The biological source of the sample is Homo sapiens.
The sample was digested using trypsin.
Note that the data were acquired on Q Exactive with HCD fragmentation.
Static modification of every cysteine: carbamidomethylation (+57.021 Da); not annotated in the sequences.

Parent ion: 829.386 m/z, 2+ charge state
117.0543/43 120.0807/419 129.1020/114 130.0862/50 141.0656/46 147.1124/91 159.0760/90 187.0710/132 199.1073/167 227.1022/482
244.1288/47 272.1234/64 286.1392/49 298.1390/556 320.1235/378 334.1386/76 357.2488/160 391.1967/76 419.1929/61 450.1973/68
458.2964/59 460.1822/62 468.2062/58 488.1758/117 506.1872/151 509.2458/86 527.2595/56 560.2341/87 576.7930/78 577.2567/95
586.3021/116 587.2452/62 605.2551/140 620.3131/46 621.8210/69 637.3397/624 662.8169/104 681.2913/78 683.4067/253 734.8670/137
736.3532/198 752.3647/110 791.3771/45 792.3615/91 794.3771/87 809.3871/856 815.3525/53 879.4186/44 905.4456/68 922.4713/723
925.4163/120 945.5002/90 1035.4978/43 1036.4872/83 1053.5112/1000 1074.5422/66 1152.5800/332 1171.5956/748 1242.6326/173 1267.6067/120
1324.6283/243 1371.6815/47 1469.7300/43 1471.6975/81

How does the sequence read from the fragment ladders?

Precursor record: m/z 829.386 | charge 2+ | neutral mass 1656.757 Da.

y ladder, read from the C-terminal end, beginning with water plus a proton (19.018):
y1 147.1124: +128.0946 = K
y? 637.3397: +490.2273 = a stretch that the mass alone does not identify
y? 752.3647: +115.0250 = D
y? 809.3871: +57.0224 = G
y? 922.4713: +113.0842 = L/I
y? 1053.5112: +131.0399 = M
y? 1152.5800: +99.0688 = V
y? 1267.6067: +115.0267 = D
y? 1324.6283: +57.0216 = G
y? 1471.6975: +147.0692 = F
Beyond the last y ion, up to the whole peptide (MH+): 186.07 = a mass that would fit W, or A + D, or E + G

b series, N-terminal residue first, counted from a proton (1.007):
b? 187.0710: +186.0637 = a mass that would fit W, or A + D, or E + G
b? 334.1386: +147.0676 = F
b? 506.1872: +172.0486 = a mass that would fit D + G
b? 605.2551: +99.0679 = V

That gives <186.0637>FGDVMLGD<490.2273>K; these steps do not settle the rest. Mass does not tell L from I, so L stands for either.

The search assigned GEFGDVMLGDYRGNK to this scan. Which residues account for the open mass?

The gap of 186.0637 is GE, calculated 186.064.
The gap of 490.2273 is YRGN, calculated 490.229.
Peptide mass: 1656.757 Da (calculated).

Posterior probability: 0.99
Peak labels: 120.0807: immonium F | 129.1020: y1-H2O | 130.0862: y1-NH3 | 147.1124: y1 | 159.0760: a2 | 187.0710: b2 | 244.1288: y2-NH3 | 272.1234: internal-GDV | 320.1235: internal-FGD | 334.1386: b3 | 419.1929: internal-FGDV | 488.1758: b5-H2O | 506.1872: b5 | 527.2595: y9 2+ | 576.7930: y10 2+ | 577.2567: a6 | 587.2452: b6-H2O | 605.2551: b6 | 620.3131: y5-NH3 | 637.3397: y5 | 662.8169: y12 2+ | 736.3532: y13 2+ | 752.3647: y6 | 791.3771: y7-H2O | 792.3615: y7-NH3 | 809.3871: y7 | 905.4456: y8-NH3 | 922.4713: y8 | 1035.4978: y9-H2O | 1036.4872: y9-NH3 | 1053.5112: y9 | 1152.5800: y10 | 1267.6067: y11 | 1324.6283: y12 | 1471.6975: y13
Apparently also in the isolation window: STPEAPEDFPQTPLK, 2+, precursor 828.91. Ions: 286.1392: b3 | 357.2488: y3 | 458.2964: y4 | 683.4067: y6 | 945.5002: y8 | 1074.5422: y9 | 1171.5956: y10 | 1242.6326: y11 | 1371.6815: y12